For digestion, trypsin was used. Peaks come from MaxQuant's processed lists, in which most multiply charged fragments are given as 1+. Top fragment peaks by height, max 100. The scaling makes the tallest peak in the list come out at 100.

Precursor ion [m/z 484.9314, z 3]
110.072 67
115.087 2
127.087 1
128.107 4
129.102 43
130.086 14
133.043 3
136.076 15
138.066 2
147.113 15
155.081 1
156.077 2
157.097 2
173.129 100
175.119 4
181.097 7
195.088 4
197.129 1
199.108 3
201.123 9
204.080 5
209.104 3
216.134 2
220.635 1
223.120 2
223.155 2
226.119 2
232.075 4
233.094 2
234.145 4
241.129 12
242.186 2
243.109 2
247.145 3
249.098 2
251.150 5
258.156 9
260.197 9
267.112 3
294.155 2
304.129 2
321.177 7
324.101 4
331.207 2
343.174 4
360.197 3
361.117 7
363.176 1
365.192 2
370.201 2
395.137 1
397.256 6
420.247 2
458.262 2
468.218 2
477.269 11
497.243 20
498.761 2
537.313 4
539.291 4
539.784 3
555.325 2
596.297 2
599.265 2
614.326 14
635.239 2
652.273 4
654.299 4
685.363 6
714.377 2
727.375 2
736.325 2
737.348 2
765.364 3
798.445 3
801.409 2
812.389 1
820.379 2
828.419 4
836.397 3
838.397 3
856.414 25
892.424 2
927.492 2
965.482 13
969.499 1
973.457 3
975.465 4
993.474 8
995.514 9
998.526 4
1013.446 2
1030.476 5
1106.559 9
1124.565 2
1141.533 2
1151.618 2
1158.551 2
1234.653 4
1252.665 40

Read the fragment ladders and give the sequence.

The precursor appears at m/z 484.9314 with charge 3+; its neutral mass is 1451.772 Da.

The y ions, taken from the C-terminus, build up from water plus a proton (19.018):
y1 147.113: +128.095 = K
y2 260.197: +113.084 = L/I
y3 397.256: +137.059 = H
y 714.377: +317.121 = possibly M + W (order not shown)
y 801.409: +87.032 = S
y 995.514: +194.105 = possibly P + P
y 1151.618: +156.104 = R
y 1252.665: +101.047 = T
From the last y ion up to MH+: 200.11 = possibly L/I + S, or T + V (order not shown)

Stepping through the b ions from the N-terminus, beginning from a proton (1.007):
b2 201.123: +200.116 = possibly L/I + S, or T + V (order not shown)
b 555.325: +354.202 = a stretch of undetermined residues
b 927.492: +372.167 = possibly W + W

Between the cleavages of b 555.325 and y 995.514, by the precursor mass: 97.05 = P
Between the cleavages of b 555.325 and y 801.409, by the precursor mass: 97.05 = P
Between the cleavages of b 927.492 and y 714.377, by the precursor mass: 188.08 = possibly S + T (order not shown)
Between the cleavages of b 927.492 and y 397.256, by the precursor mass: 129.04 = E

From these steps alone: (200.116 Da)TRPPS(188.08 Da)EHLK. Read L as L or I.

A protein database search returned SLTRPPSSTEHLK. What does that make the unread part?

- SL: calculated 200.116, observed 200.116
- ST: calculated 188.080, observed 188.08
The peptide's calculated mass is 1451.773 Da.

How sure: confident
Annotated peaks:
* 147.113 = y1
* 260.197 = y2
* 397.256 = y3
* 714.377 = y6
* 801.409 = y7
* 995.514 = y9
* 1151.618 = y10
* 1252.665 = y11
* 201.123 = b2
* 555.325 = b5
* 927.492 = b9
* 129.102 = y1-H2O
* 130.086 = y1-NH3
* 242.186 = y2-H2O
* 1234.653 = y11-H2O
* 220.635 = b4-H2O²⁺
* 537.313 = b5-H2O
* 173.129 = a2
* 223.155 = internal HL-CO
* 251.150 = internal HL
* 258.156 = internal TR
* 599.265 = internal PPSSTE
* 110.072 = Imm-H